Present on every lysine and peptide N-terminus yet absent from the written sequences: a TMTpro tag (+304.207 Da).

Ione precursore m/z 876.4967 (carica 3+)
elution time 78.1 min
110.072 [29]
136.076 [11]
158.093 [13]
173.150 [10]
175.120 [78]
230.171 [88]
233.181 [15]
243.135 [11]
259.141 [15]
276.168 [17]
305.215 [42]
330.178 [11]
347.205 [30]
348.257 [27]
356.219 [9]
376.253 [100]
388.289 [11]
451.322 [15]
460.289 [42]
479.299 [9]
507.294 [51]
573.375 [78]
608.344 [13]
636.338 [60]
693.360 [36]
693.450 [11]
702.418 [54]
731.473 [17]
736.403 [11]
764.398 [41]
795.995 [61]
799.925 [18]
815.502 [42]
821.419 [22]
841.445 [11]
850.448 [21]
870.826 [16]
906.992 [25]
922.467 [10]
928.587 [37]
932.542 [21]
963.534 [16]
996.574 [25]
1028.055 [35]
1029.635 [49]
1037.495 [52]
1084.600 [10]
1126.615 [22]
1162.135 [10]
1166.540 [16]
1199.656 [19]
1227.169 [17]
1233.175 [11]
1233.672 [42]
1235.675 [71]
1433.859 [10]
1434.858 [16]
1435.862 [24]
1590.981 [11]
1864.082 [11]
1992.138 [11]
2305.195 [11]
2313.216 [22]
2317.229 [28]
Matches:
1. AMEGAGTDEKTLIEILATR [99%]
Mods: only the fixed ones | Bonds covered: 18 of 18 | Measured neutral mass: 2626.468 Da | Residues the ladder does not order: none
Assignments:
- y1, 175.120
- y2, 276.168
- y3, 347.205
- y4, 460.289
- y5, 573.375
- y6, 702.418
- y7, 815.502
- y8, 928.587
- y9, 1029.635
- y10++, 731.473
- y11, 1590.981
- y11++, 795.995
- y14, 1864.082
- y14++, 932.542
- y16, 1992.138
- y16++, 996.574
- y18++, 1126.615
- b1, 376.253
- b2, 507.294
- b3, 636.338
- b4, 693.360
- b5, 764.398
- b6, 821.419
- b7, 922.467
- b8, 1037.495
- b9, 1166.540
- b10++, 799.925
- b11++, 850.448
- b12++, 906.992
- b13++, 963.534
- b14++, 1028.055
- b15++, 1084.600
- y1-NH3, 158.093
- y2-NH3, 259.141
- y3-NH3, 330.178
- b11-H2O++, 841.445
- a1, 348.257
- a2, 479.299
- a3, 608.344
- a5, 736.403
- precursor-NH3+++, 870.826
- internal IE, 243.135
- internal LIE, 356.219
- tag ion, 305.215

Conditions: Sample organism: Mus musculus. Experimental condition: run type: fraction series; material: liver; fraction: 48. The proteins underwent trypsin digestion. Fragmentation by HCD; spectra measured on Orbitrap Exploris 480.